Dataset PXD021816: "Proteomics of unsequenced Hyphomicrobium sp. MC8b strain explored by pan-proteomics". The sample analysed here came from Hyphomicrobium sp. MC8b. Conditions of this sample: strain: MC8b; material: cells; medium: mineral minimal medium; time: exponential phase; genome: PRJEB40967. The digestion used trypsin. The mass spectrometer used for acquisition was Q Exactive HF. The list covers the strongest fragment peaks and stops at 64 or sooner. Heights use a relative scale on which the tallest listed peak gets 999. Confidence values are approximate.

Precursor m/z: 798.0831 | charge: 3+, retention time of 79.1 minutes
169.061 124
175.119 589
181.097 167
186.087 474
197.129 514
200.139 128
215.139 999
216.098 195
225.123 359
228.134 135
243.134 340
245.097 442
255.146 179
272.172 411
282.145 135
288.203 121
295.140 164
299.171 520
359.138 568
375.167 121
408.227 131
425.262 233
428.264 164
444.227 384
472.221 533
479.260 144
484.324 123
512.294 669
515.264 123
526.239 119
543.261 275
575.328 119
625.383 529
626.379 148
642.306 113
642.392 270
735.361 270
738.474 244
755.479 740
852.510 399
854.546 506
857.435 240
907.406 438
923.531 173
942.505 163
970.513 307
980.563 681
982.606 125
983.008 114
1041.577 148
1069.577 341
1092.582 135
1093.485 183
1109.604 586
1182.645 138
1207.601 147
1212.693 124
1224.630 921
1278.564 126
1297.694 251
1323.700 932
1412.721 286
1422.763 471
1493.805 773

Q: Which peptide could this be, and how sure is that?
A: EIGQPM[Oxidation]NIAVVDEGANLISHIR
Match confidence: high, 99%

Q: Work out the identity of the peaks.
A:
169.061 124 unassigned
175.119 589 y1
181.097 167 unassigned
186.087 474 int. GQ
197.129 514 unassigned
200.139 128 int. NI-CO
215.139 999 a2
216.098 195 unassigned
225.123 359 b2-H2O
228.134 135 int. NI
243.134 340 b2
245.097 442 int. PM[Oxidation]
255.146 179 unassigned
272.172 411 unassigned
282.145 135 b3-H2O
288.203 121 y2
295.140 164 unassigned
299.171 520 int. IGQ
359.138 568 int. PM[Oxidation]N
375.167 121 int. M[Oxidation]NI
408.227 131 unassigned
425.262 233 y3
428.264 164 unassigned
444.227 384 unassigned
472.221 533 int. PM[Oxidation]NI
479.260 144 unassigned
484.324 123 unassigned
512.294 669 y4
515.264 123 unassigned
526.239 119 unassigned
543.261 275 int. PM[Oxidation]NIA
575.328 119 unassigned
625.383 529 y5
626.379 148 unassigned
642.306 113 unassigned
642.392 270 unassigned
735.361 270 unassigned
738.474 244 unassigned
755.479 740 unassigned
852.510 399 y7
854.546 506 unassigned
857.435 240 unassigned
907.406 438 unassigned
923.531 173 unassigned
942.505 163 unassigned
970.513 307 unassigned
980.563 681 y9
982.606 125 unassigned
983.008 114 y18++
1041.577 148 unassigned
1069.577 341 unassigned
1092.582 135 y10-NH3
1093.485 183 unassigned
1109.604 586 y10
1182.645 138 unassigned
1207.601 147 y11-NH3
1212.693 124 unassigned
1224.630 921 y11
1278.564 126 unassigned
1297.694 251 unassigned
1323.700 932 y12
1412.721 286 unassigned
1422.763 471 y13
1493.805 773 y14

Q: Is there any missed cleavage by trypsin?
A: No missed sites.

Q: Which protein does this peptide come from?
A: Uncharacterized conserved protein GlcG, DUF336 family (SAMN04488557_3232, A0A1I7NSI8, Hyphomicrobium facile), residues 20 to 41; number of other genes with the same peptide: 1.

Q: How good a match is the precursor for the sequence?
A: That is an error of +2.4 ppm, since the calculated m/z is 798.0812.

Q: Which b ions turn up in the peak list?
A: b2.